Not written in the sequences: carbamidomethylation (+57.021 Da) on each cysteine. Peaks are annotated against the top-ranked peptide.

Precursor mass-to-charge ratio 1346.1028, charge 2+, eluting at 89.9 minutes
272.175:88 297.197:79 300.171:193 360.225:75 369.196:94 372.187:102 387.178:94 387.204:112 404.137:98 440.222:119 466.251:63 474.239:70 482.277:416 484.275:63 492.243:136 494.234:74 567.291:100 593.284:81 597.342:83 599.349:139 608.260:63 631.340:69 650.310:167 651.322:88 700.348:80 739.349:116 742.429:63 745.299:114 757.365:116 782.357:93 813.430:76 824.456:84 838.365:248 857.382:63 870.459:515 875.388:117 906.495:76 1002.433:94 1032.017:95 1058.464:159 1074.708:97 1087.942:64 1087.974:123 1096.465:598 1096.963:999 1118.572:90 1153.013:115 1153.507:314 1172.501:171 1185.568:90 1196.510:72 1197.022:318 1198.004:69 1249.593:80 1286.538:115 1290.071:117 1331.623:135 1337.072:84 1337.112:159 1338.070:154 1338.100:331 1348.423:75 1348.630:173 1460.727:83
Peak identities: y4 492.243, y5 593.284, y6 650.310, y8 838.365, y10 1058.464, y11 1172.501, y12 1286.538, y19²⁺ 1096.465, y20²⁺ 1153.013, y21²⁺ 1196.510, b2 300.171, b3 387.204, b5 597.342, b6 757.365, b7 870.459, y4-H2O 474.239, y19-NH3²⁺ 1087.942, b3-H2O 369.196, b4-H2O 482.277, b6-H2O 739.349, a2 272.175, p-H2O²⁺ 1337.112, y19²⁺+i 1096.963
Candidate: LWSLPCIFVCENNGYGMGTSTQ[Deamidated]R [good, 95%]
Modified residues: deamidation on Q22
Share of listed intensity explained: 52%
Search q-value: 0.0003
Neutral mass: 2690.191 Da

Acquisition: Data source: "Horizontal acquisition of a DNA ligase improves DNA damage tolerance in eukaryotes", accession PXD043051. The sample originates from Adineta vaga. Proteins were subjected to digestion with trypsin. Mass spectrometer: timsTOF Pro.